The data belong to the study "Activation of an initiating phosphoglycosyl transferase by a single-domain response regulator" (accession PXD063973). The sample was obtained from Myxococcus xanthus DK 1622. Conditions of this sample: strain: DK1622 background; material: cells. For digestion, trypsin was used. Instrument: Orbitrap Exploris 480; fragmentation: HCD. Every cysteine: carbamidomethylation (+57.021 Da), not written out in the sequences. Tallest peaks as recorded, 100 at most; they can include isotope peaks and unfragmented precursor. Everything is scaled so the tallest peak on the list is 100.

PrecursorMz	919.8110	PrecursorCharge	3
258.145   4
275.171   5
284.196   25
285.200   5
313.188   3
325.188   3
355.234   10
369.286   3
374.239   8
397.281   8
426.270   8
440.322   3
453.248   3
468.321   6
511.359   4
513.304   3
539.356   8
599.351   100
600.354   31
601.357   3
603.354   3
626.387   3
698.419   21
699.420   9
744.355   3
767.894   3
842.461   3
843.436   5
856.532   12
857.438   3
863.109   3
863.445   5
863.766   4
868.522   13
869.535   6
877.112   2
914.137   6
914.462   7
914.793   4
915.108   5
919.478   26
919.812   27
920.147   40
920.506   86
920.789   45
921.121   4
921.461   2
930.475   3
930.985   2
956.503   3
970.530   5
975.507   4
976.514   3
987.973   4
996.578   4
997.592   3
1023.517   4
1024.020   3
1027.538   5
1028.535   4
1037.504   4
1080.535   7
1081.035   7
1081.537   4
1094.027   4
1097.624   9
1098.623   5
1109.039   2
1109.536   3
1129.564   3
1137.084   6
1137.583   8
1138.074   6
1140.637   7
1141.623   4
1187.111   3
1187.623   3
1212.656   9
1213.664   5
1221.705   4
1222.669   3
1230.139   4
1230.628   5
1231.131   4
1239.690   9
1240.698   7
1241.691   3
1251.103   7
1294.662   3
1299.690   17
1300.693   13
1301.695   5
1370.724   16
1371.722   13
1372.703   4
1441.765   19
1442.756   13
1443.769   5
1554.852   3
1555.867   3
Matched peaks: 975.51 -> y9+; 930.48 -> y18++; 1023.52 -> y19++; 1080.54 -> y20++; 1137.08 -> y21++; 1230.14 -> y23++; 863.11 -> y25+++; 1294.66 -> b13+; 914.14 -> precursor-NH3+++; 919.81 -> precursor+++; 863.45 -> y25+++ 13C; 920.15 -> precursor+++ 13C; 930.99 -> y18++ 13C; 976.51 -> y9+ 13C; 1024.02 -> y19++ 13C; 1081.04 -> y20++ 13C; 1081.54 -> y20++ 13C2; 1137.58 -> y21++ 13C; 1138.07 -> y21++ 13C2
Plausible peptides:
* GLGASVLNWTHTGSSVSKGETLLDTAR (90%)
Mods: none
Molecular formula: C118H193N35O41
Theoretical neutral mass: 2756.4093 Da
Explained intensity: 16%
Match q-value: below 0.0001
Measured neutral mass: 2756.411 Da
Stretches of unproven order: G1-L2, G3-A4, S5-V6, T10-G13, S14-K18, G19-R27